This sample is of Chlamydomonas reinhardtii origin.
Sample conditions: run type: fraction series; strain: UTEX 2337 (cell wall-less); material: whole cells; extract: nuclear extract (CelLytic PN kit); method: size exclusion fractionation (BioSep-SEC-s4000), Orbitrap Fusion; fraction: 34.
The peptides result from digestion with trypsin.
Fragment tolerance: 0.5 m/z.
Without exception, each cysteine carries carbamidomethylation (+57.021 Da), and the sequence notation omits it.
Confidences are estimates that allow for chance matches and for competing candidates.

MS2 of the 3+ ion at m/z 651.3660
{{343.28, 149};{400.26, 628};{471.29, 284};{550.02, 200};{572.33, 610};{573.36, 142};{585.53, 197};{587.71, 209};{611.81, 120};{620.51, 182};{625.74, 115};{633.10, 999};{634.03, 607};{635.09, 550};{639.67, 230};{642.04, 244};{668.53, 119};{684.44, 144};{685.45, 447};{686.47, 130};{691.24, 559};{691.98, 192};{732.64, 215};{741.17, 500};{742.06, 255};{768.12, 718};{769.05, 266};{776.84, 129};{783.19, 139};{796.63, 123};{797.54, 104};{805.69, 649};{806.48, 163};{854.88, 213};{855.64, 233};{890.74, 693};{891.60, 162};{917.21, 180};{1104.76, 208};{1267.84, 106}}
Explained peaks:
343.28 → b4 or y6++
400.26 → y3
471.29 → y4
550.02 → y9++
572.33 → y5
573.36 → y5 13C
585.53 → y10++
684.44 → b7
685.45 → y6
686.47 → y6 13C
691.24 → b13++ or y12++
732.64 → b14-H2O++ or y13-NH3++
741.17 → y13++
768.12 → b15-H2O++
776.84 → b15++
796.63 → y14-H2O++
805.69 → y14++
854.88 → y15++
890.74 → y16++
1104.76 → b11
1267.84 → b12
Suggested sequence: ATAVEVLVAHLYLTAPQR, probability 0.99
PTMs: none; Elemental formula: C89H146N24O25; Calculated monoisotopic mass: 1951.0891 Da; Precursor error: -6.6 ppm; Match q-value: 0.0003; Source protein: RNase III domain-containing protein (CHLRE_11g482841v5, A0A2K3D8V4); Position in protein: 325-342; Observed mass: 1951.076 Da